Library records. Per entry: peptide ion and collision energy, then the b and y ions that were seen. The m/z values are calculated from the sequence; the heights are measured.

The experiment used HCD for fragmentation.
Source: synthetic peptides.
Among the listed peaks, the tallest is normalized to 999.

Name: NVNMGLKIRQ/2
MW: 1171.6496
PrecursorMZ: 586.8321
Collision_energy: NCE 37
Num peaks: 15
147.076 999 y1
214.119 282 b2
303.178 86 y2
328.162 135 b3
357.735 39 y6(2+)
416.262 142 y3
423.255 83 y7(2+)
459.202 47 b4
480.276 70 y8(2+)
529.811 40 y9(2+)
544.357 91 y4
657.441 53 y5
714.462 433 y6
845.503 262 y7
959.545 601 y8

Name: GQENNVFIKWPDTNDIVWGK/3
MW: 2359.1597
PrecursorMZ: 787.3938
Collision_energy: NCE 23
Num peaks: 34
147.113 8 y1
186.087 446 b2
204.134 102 y2
315.130 140 b3
390.214 145 y3
416.222 10 y7(2+)
429.173 46 b4
489.282 87 y4
543.216 69 b5
572.785 538 y10(2+)
602.366 59 y5
608.809 118 b10(2+)
642.284 199 b6
657.336 79 b11(2+)
665.825 205 y11(2+)
729.872 698 y12(2+)
765.373 12 b13(2+)
786.414 299 y13(2+)
789.353 69 b7
831.436 51 y7
859.949 999 y14(2+)
902.437 187 b8
909.483 268 y15(2+)
932.484 80 y8
966.504 186 y16(2+)
985.984 30 b17(2+)
1023.526 367 y17(2+)
1030.532 99 b9
1047.510 107 y9
1079.024 82 b18(2+)
1088.047 630 y18(2+)
1144.563 669 y10
1216.611 131 b10
1330.643 108 y11

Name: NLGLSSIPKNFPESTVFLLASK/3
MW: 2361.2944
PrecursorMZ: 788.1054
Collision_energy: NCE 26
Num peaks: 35
147.113 21 y1
228.134 490 b2
234.145 36 y2
285.156 373 b3
305.182 70 y3
398.240 140 b4
418.266 44 y4
485.272 50 b5
531.350 40 y5
572.304 14 b6
586.327 30 b11(2+)
596.335 211 y11(2+)
669.869 44 y12(2+)
678.419 153 y6
685.388 45 b7
699.375 23 b13(2+)
777.487 66 y7
782.441 131 b8
790.938 21 y14(2+)
839.464 779 y15(2+)
878.535 75 y8
896.006 96 y16(2+)
939.522 195 y17(2+)
965.567 133 y9
973.025 24 b18(2+)
983.038 763 y18(2+)
1024.579 47 b10
1039.580 170 y19(2+)
1068.091 999 y20(2+)
1094.609 69 y10
1171.647 92 b11
1191.662 290 y11
1338.730 40 y12
1452.773 48 y13
1677.921 44 y15

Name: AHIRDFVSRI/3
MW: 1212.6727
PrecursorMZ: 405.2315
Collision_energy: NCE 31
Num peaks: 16
132.102 18 y1
209.103 313 b2
239.648 15 b4(2+)
288.203 20 y2
297.161 75 b5(2+)
322.187 18 b3
375.235 191 y3
420.230 7 b7(2+)
446.754 999 y7(2+)
474.303 100 y4
503.296 874 y8(2+)
571.825 191 y9(2+)
593.315 21 b5
621.372 106 y5
736.399 98 y6
740.384 28 b6

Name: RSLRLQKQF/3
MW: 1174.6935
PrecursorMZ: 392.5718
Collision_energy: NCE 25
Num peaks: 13
166.086 311 y1
244.140 9 b2
257.166 36 b4(2+)
294.145 28 y2
313.708 13 b5(2+)
357.224 12 b3
377.738 237 b6(2+)
422.240 14 y3
441.785 999 b7(2+)
466.787 5 y7(2+)
505.815 634 b8(2+)
510.303 13 y8(2+)
754.468 5 b6

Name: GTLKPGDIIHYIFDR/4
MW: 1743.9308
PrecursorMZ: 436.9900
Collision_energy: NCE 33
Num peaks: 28
159.076 205 b2
175.119 409 y1
219.111 6 y3(2+)
249.158 82 b5(2+)
290.146 75 y2
400.255 6 b4
425.714 298 y6(2+)
437.214 744 y3
449.235 129 y11(3+)
482.256 102 y7(2+)
485.938 8 b13(3+)
491.933 80 y12(3+)
516.795 9 b10(2+)
538.798 53 y8(2+)
550.298 460 y4
554.330 8 b6
596.311 65 y9(2+)
624.822 182 y10(2+)
669.357 28 b7
673.349 999 y11(2+)
713.362 656 y5
737.396 17 y12(2+)
850.421 558 y6
895.525 9 b9
963.505 218 y7
1076.589 37 y8
1191.616 19 y9
1248.637 39 y10

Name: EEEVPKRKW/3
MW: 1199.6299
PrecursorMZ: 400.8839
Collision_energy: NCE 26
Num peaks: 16
167.100 1 y2(2+)
205.097 15 y1
245.150 2 y3(2+)
259.092 14 b2
309.198 23 y4(2+)
333.192 5 y2
357.724 999 y5(2+)
388.135 2 b3
407.258 195 y6(2+)
471.780 212 y7(2+)
489.293 10 y3
498.777 35 b8(2+)
536.301 43 y8(2+)
617.388 13 y4
714.441 49 y5
813.509 1 y6

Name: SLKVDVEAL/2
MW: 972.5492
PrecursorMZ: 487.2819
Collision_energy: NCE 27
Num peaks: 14
132.102 999 y1
201.123 108 b2
203.139 840 y2
321.695 27 b6(2+)
329.218 56 b3
332.182 31 y3
386.216 163 b7(2+)
421.735 45 b8(2+)
428.287 114 b4
543.314 274 b5
642.382 551 b6
771.425 983 b7
773.440 216 y7
842.462 538 b8

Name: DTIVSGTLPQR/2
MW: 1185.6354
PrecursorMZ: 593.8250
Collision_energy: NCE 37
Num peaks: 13
175.119 106 y1
217.082 200 b2
303.178 11 y2
330.166 111 b3
400.230 225 y3
429.234 25 b4
513.314 69 y4
516.266 7 b5
614.362 64 y5
671.383 324 y6
758.416 999 y7
857.484 591 y8
970.568 70 y9

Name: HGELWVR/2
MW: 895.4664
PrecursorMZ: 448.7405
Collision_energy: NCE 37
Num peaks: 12
175.119 493 y1
195.088 346 b2
274.187 76 y2
312.150 5 b5(2+)
324.130 147 b3
437.214 117 b4
460.267 103 y3
573.351 298 y4
623.294 59 b5
702.393 167 y5
722.362 6 b6
759.415 999 y6

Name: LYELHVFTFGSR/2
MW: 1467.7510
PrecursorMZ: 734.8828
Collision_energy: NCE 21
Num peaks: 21
175.119 48 y1
277.155 344 b2
319.172 99 y3
406.197 523 b3
466.241 118 y4
475.746 314 y8(2+)
519.281 206 b4
532.288 407 y9(2+)
567.289 212 y5
596.809 593 y10(2+)
656.340 508 b5
678.341 302 y11(2+)
714.357 999 y6
755.409 733 b6
813.425 743 y7
902.477 145 b7
950.484 790 y8
1003.525 47 b8
1150.593 34 b9
1192.611 165 y10
1294.647 28 b11

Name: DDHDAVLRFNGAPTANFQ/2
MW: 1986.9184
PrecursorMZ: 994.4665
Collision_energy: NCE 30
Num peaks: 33
147.076 262 y1
294.145 320 y2
368.120 192 b3
408.188 89 y3
479.225 43 y4
483.147 305 b4
554.184 301 b5
592.278 30 b10(2+)
620.789 43 b11(2+)
653.253 270 b6
656.307 351 b12(2+)
677.325 462 y6
704.834 82 b13(2+)
748.362 48 y7
755.358 188 b14(2+)
766.337 97 b7
790.876 198 b15(2+)
847.898 591 b16(2+)
879.440 65 y16(2+)
921.432 261 b17(2+)
922.438 157 b8
1069.506 62 b9
1183.549 160 b10
1222.596 146 y11
1240.571 99 b11
1311.608 999 b12
1335.680 135 y12
1434.749 60 y13
1505.786 86 y14
1509.708 81 b14
1580.745 104 b15
1620.813 39 y15
1694.788 67 b16

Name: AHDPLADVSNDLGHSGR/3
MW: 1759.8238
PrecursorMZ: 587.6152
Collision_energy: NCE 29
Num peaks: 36
175.119 18 y1
209.103 797 b2
228.619 55 y4(2+)
232.140 80 y2
257.130 90 y5(2+)
313.672 88 y6(2+)
319.172 170 y3
324.130 686 b3
371.186 52 y7(2+)
410.203 22 b8(2+)
428.207 57 y8(2+)
456.231 143 y4
471.723 152 y9(2+)
513.253 458 y5
521.257 92 y10(2+)
534.267 81 b5
568.254 28 b11(2+)
578.771 66 y11(2+)
605.304 100 b6
614.289 208 y12(2+)
626.337 265 y6
670.831 89 y13(2+)
719.358 999 y14(2+)
720.331 348 b7
741.364 161 y7
776.871 471 y15(2+)
819.400 190 b8
855.407 173 y8
906.432 52 b9
942.439 425 y9
1020.474 24 b10
1041.507 130 y10
1135.501 82 b11
1156.534 178 y11
1227.571 201 y12
1340.655 25 y13